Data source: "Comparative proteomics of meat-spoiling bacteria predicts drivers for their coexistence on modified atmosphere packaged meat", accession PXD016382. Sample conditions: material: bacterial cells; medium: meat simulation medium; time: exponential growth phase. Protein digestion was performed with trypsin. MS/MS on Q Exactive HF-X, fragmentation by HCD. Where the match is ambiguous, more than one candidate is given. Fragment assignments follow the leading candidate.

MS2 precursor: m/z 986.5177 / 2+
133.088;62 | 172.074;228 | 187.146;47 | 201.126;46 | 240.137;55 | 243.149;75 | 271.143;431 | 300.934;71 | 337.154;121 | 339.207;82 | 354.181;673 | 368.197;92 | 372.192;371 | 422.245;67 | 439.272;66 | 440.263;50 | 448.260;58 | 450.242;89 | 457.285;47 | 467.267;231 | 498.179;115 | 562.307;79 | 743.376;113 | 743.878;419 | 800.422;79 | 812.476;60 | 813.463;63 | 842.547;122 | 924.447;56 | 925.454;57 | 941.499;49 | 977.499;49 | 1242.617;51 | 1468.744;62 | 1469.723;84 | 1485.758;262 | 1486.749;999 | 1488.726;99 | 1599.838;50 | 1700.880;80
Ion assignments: y4 (448.26); y5 +N (562.31); y8 +EHI (941.50); b2 +NG (172.07); b3 +V (271.14); b4 +T (372.19); b4-H2O (354.18); b5-H2O (467.27); a3 (243.15)
ID: NGVTIPFN[+0.9840]WEHINGPFK via the M+1 peak - 0.55; NGVTIPFNWEHINGPFK via the M+2 peak - 0.35; something else - 0.10
Precursor neutral mass: 1971.021 Da (M+1 peak)